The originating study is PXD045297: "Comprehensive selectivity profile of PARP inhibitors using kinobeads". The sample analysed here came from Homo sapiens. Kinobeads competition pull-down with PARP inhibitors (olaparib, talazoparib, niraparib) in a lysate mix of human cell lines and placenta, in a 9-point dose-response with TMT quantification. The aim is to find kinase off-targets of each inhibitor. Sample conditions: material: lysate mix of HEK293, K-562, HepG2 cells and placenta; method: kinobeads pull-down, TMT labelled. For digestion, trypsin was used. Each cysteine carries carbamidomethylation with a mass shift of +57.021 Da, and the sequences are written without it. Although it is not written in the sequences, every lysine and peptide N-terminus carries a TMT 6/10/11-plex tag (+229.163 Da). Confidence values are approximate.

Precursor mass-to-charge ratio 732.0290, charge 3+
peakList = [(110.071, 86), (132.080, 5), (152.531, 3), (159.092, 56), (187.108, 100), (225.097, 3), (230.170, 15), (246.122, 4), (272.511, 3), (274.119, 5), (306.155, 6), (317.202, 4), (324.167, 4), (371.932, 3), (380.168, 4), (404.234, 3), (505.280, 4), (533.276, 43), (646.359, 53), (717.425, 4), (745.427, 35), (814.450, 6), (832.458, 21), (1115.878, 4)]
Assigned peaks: {"187.108": "y2 +PA", "324.167": "y3 +H", "306.155": "y6++ +SSI", "317.202": "b1 +S", "404.234": "b2 +S", "533.276": "b3 +E", "646.359": "b4 +L", "745.427": "b5 +V", "832.458": "b6 +S", "814.450": "b6-H2O", "505.280": "a3", "225.097": "int HS", "246.122": "int SW-CO", "274.119": "int SW", "380.168": "int GGQH", "110.071": "immonium H", "159.092": "immonium W", "230.170": "cleaved tag"}
Best candidate: SSELVSWADGGQHSSIHPA
Reliability: confident
PTMs: only the fixed ones; Chemical formula: C92[13C]4H145N26[15N]O32; Monoisotopic mass: 2193.0653 Da; Precursor error: -0.1 ppm; Explained intensity: 95%; Cleavages seen: 9 of 18; Protein: Nucleoside diphosphate kinase, mitochondrial (NME4, O00746); Residues: 169-187; Neutral mass: 2193.065 Da; Specificity: one end was not made by the enzyme; Order not shown by the fragments: W7-H13, S14-I16, P18-A19